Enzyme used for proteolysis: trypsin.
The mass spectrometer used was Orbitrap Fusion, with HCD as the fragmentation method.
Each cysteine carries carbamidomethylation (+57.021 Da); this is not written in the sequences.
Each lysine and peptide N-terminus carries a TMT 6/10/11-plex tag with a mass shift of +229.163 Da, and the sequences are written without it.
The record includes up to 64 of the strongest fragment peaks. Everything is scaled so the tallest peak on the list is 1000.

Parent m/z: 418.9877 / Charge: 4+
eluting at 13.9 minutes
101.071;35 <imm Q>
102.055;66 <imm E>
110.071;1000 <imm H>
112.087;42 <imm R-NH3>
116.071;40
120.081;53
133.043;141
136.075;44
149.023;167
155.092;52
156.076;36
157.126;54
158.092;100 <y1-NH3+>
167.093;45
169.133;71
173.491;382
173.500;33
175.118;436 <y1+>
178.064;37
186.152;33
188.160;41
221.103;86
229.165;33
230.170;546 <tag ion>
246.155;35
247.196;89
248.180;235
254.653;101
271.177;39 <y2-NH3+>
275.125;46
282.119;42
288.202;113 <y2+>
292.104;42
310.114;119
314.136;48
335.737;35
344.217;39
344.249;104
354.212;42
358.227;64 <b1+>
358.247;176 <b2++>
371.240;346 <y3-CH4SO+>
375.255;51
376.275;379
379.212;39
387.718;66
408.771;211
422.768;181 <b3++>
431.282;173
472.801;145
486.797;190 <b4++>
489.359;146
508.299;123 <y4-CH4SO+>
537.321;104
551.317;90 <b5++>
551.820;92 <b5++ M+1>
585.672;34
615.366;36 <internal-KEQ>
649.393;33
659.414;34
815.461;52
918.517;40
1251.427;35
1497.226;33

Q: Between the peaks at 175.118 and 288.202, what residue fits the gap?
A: Taking the difference yields 113.084, in agreement with leucine or isoleucine (L/I), residue mass 113.084.

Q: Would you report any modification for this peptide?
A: Yes, the following: oxidation on M7.

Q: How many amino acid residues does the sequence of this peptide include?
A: The peptide has 9 residues.

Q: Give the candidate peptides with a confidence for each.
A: QKEQEHM[Oxidation]IR [fairly high]

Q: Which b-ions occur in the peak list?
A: b1, b2, b3, b4 and b5.

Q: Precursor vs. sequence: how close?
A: The calculated value is m/z 418.9856, and the resulting error is +5.1 ppm.